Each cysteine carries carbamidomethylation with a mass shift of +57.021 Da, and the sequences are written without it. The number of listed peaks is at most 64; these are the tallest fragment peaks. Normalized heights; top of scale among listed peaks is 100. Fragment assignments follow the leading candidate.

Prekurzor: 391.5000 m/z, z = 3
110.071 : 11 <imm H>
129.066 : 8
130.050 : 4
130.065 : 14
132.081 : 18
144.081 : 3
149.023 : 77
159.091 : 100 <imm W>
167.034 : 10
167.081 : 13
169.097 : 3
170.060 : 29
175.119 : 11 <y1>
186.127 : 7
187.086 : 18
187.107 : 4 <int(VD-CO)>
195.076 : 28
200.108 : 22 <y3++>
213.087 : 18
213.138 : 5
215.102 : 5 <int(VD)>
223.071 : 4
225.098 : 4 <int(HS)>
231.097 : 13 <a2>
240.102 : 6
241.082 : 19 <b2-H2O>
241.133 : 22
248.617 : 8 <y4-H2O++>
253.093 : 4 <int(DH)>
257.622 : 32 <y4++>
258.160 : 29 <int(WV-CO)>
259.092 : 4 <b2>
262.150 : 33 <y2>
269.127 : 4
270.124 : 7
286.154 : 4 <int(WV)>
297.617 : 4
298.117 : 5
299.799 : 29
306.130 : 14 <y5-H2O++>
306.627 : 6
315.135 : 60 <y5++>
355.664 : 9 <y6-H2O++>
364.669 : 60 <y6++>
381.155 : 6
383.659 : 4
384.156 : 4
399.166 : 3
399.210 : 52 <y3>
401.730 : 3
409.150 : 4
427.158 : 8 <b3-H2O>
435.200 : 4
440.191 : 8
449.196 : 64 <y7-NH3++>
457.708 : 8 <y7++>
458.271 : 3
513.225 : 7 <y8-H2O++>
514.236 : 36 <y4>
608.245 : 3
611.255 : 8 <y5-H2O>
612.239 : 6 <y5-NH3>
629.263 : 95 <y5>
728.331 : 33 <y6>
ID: EEWVDDHSR (0.90)
Elemental formula: C49H69N15O19
Calculated monoisotopic mass: 1171.4894 Da
Precursor mass error: -9.6 ppm
Observed mass: 1171.478 Da
Residues the ladder does not order: none

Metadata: Organism of origin: Homo sapiens. For these spectra the fragmentation method was HCD.